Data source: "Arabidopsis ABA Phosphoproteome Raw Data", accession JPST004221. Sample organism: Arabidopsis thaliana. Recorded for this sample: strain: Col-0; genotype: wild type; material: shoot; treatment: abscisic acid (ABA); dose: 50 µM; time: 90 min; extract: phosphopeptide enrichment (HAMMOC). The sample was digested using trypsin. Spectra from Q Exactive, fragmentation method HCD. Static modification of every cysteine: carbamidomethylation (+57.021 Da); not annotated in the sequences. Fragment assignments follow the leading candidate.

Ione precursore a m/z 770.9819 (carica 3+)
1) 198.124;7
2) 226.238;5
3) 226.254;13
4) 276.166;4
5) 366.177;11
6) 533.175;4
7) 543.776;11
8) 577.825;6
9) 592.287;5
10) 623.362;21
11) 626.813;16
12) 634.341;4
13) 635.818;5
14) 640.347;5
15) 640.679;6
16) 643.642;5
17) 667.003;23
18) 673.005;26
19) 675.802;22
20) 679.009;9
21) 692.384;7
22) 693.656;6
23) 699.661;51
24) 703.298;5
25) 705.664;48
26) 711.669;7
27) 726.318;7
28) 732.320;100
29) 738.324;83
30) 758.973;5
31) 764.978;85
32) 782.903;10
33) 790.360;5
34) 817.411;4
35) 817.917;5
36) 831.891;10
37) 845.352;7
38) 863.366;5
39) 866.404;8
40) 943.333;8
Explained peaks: 276.166 -> y2; 543.776 -> y9++; 623.362 -> y5; 626.813 -> y11-H3PO4++; 675.802 -> y11++; 692.384 -> y6-H3PO4; 738.324 -> parent-H3PO4+++; 764.978 -> parent-H2O+++; 782.903 -> y14-H3PO4++; 790.360 -> y6; 831.891 -> y14++; 863.366 -> b8-H3PO4; 866.404 -> y15-H3PO4++; 943.333 -> b8-H2O
Rank 1: EGS(ph)KS(ph)PSKPS(ph)PAKS(ph)PIHTR (fairly high, 85%)
PTMs: phosphorylation on S3, phosphorylation on S5, phosphorylation on S10 and phosphorylation on S14; Formula: C85H147N27O40P4; Monoisotopic mass: 2309.9249 Da; Precursor error: -0.4 ppm; Matched intensity: 44%; Cleavages seen: 6 of 18; Measured neutral mass: 2309.924 Da; Residues the ladder does not order: E1-S5, P6-K8, P9-S10, P11-K13, P15-H17, T18-R19